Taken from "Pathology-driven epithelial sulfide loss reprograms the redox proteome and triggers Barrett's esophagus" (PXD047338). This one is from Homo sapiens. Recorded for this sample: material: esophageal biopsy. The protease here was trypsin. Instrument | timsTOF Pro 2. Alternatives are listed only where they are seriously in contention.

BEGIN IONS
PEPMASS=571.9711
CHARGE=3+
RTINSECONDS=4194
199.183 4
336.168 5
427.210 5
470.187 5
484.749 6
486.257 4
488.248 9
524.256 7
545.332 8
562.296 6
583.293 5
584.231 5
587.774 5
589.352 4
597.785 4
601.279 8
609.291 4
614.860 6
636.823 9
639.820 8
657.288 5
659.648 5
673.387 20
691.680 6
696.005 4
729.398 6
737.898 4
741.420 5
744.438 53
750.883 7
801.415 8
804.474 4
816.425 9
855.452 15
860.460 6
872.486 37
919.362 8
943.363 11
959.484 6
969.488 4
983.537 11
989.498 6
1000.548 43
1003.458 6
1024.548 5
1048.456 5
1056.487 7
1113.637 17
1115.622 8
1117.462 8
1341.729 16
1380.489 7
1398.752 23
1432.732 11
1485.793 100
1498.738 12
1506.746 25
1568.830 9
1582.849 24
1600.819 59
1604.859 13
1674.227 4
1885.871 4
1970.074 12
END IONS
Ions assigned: {"b5-H2O": 470.187, "y4": 545.332, "b6": 601.279, "y5": 673.387, "y6": 744.438, "y7-NH3": 855.452, "y7": 872.486, "y8-NH3": 983.537, "y8": 1000.548, "y9": 1113.637, "y11": 1341.729, "y12": 1398.752, "y13": 1485.793, "y14-H2O": 1582.849, "y14": 1600.819}
What it could be:
  LDSGDLLQQAQEIRK: confident
Modified residues: none | Elemental formula: C72H124N22O26 | Precursor error: -8.3 ppm | Intensity explained: 56% | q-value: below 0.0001 | Protein's organism: Homo sapiens